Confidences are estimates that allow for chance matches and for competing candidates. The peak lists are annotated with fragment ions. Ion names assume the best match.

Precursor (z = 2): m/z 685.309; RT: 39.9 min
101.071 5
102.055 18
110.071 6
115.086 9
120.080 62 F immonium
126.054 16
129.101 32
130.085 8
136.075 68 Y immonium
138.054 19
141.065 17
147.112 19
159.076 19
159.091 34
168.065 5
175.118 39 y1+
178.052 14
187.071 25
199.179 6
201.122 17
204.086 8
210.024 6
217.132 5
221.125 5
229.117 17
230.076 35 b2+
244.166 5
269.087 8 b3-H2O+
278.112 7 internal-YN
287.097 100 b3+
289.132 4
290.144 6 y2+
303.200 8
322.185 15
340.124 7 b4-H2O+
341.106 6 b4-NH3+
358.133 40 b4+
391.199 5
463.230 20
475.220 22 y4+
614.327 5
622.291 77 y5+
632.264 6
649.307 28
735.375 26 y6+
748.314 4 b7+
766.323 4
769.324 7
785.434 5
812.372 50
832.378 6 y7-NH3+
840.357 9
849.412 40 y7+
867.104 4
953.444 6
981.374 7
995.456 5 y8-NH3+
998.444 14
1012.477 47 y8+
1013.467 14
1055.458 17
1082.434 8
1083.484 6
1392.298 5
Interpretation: (fo)-SNGAYNIFANDR (likely, 70%); or S(fo)NGAYNIFANDR (unlikely, 15%)
Same sequence; the site is what is uncertain.
Species: Homo sapiens
Precursor neutral mass: 1368.603 Da

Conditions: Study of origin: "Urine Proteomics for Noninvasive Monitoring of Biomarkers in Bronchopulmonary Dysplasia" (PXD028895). Sampled organism(s): Homo sapiens. The digestion used trypsin. Data were collected with HCD fragmentation on Q Exactive.